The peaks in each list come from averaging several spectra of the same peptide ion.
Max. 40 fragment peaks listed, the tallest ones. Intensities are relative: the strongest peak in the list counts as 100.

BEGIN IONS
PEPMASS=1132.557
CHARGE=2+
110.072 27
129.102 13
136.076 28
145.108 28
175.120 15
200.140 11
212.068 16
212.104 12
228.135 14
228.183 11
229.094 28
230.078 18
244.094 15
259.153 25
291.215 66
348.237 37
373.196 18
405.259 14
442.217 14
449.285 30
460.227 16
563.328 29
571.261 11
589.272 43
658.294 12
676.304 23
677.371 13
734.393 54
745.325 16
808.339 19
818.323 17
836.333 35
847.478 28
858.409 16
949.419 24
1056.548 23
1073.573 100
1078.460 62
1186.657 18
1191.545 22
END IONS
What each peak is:
  291.22 y1 +K(itraq4)
  348.24 y2 +G
  449.29 y3 +T
  563.33 y4 +N
  677.37 y5 +N
  734.39 y6 +G
  847.48 y7 +I
  1073.57 y9 +PE
  1186.66 y10 +L
  259.15 b1 +(itraq4)-N
  373.20 b2 +N
  460.23 b3 +S
  589.27 b4 +E
  676.30 b5 +S
  836.33 b6 +C(cam)
  949.42 b7 +I
  1078.46 b8 +E
  1191.55 b9 +L
  1056.55 y9-NH3
  442.22 b3-H2O
  571.26 b4-H2O
  658.29 b5-H2O
  818.32 b6-H2O
  808.34 a6
  229.09 internal NN
  145.11 whole tag
Sequences that fit:
1. (itraq4)-NNSESC(cam)IELPEIGNNTGK(itraq4) (near certain, 99%)
Calculated monoisotopic mass: 2263.0994 Da

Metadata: The biological source of the sample is Plasmodium falciparum. Frag. method: HCD.